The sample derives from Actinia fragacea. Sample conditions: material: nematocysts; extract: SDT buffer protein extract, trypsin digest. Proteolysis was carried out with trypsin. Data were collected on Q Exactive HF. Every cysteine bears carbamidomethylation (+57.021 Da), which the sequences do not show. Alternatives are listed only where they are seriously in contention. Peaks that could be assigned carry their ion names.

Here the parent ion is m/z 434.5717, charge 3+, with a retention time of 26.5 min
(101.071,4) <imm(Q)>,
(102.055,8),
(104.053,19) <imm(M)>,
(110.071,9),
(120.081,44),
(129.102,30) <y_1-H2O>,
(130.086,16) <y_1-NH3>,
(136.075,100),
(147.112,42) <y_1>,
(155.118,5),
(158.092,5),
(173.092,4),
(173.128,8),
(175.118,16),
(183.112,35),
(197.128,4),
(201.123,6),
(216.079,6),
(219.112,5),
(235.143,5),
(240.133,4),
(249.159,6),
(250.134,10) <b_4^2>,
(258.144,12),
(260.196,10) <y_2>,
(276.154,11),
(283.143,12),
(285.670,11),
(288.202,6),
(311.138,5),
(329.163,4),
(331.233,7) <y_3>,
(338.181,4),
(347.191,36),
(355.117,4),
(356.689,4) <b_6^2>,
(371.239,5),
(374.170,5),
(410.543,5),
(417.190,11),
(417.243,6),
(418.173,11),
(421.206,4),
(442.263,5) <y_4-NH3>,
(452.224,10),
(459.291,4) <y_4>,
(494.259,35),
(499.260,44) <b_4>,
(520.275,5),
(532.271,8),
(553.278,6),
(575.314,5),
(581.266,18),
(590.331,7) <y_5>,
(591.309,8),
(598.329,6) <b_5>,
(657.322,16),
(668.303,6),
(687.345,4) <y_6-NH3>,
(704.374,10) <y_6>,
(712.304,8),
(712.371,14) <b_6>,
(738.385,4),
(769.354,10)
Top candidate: LRNDVNMQALK (99%)
Mods: none | Explained intensity: 30% | Backbone bonds with an ion: 7 of 10 | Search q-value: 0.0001 | Source protein: Myosin-10-like (LOC116307794, A0A6P8J216) | Position in protein: 1551-1561